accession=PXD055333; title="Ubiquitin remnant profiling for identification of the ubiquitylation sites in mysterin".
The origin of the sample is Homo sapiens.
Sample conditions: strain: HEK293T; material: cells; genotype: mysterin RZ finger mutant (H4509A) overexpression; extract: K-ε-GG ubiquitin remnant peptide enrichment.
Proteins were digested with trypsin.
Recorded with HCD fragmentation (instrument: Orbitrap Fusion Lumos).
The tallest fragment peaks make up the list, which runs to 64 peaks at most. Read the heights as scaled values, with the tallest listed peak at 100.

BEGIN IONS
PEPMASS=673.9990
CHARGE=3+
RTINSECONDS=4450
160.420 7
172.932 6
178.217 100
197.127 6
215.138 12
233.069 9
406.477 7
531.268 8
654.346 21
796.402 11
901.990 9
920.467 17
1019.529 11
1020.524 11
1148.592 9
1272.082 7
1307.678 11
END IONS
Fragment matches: y7 at 920.47, y8 at 1019.53, y9 at 1148.59, y13²⁺ at 796.40, a2 at 215.14, y8 isotope at 1020.52
First choice: EIADGLC[Carbamidomethyl]LEVEGK[GG]MVSR, 90%
Modified residues: carbamidomethylation on C7 and a diglycine remnant of ubiquitin on K13; Calculated monoisotopic mass: 2018.9765 Da; Intensity explained: 27%; From protein: Translationally-controlled tumor protein (TPT1, P13693); Residues: 22-38; Species: Homo sapiens; Order taken from the database: E1-D4, G5-L8, E11-R17